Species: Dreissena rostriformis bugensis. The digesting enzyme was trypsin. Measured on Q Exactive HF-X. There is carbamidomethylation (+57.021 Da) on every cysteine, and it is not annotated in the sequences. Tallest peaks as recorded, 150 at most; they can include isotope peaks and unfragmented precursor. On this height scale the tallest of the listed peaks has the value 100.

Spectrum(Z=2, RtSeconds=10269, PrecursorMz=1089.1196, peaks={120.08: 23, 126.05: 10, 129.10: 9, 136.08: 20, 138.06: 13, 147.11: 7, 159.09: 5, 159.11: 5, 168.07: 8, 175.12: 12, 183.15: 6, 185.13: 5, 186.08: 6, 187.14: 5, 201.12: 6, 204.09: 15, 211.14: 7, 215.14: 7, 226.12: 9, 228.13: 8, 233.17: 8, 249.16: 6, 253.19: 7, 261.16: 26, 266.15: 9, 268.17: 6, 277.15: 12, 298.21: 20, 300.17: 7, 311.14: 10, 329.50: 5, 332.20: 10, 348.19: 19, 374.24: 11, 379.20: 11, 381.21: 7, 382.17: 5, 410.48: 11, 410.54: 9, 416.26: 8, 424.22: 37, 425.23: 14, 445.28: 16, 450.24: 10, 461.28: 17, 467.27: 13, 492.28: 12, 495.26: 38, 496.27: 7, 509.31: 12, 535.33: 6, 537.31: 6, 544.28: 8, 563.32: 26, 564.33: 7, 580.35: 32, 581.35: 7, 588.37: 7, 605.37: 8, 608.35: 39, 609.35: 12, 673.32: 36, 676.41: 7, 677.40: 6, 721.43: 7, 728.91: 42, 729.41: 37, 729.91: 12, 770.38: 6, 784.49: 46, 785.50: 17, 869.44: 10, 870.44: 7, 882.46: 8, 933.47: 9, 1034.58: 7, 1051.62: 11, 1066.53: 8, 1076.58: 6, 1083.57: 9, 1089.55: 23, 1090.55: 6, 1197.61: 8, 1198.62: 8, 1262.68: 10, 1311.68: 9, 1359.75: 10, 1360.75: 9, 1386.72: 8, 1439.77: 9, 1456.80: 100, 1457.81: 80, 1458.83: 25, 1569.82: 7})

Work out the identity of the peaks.
147.11,y1 +K
374.24,y3 +NI
588.37,y5 +TL
784.49,y7 +PV
1359.75,y12
1456.80,y13 +P
728.91,y13++
261.16,b2 +LF
424.22,b3 +Y
537.31,b4 +L
608.35,b5 +A
721.43,b6 +L
129.10,y1-H2O
1439.77,y13-NH3
233.17,a2
509.31,a4
580.35,a5
298.21,int. LAL
348.19,int. YLA
381.21,int. PPSV
461.28,int. YLAL
495.26,int. FYLA
544.28,int. PPSVY
673.32,int. PPSVYE
120.08,imm(F)
136.08,imm(Y)
425.23,b3 isotope
496.27,int. FYLA isotope
581.35,a5 isotope
609.35,b5 isotope
729.41,y13++ isotope
729.91,y13++ 2nd isotope
785.50,y7 isotope
1360.75,y12 isotope
1457.81,y13 isotope

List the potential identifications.
LFYLALPPSVYEPVTLNIK
Chance of being right: 99%

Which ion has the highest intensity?
That's y13 at m/z 1456.80, in other words the last 13 residues (PPSVYEPVTLNIK), charge 1+.

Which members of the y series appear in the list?
y1, y3, y5, y7, y12 and y13.

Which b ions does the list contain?
b2, b3, b4, b5 and b6.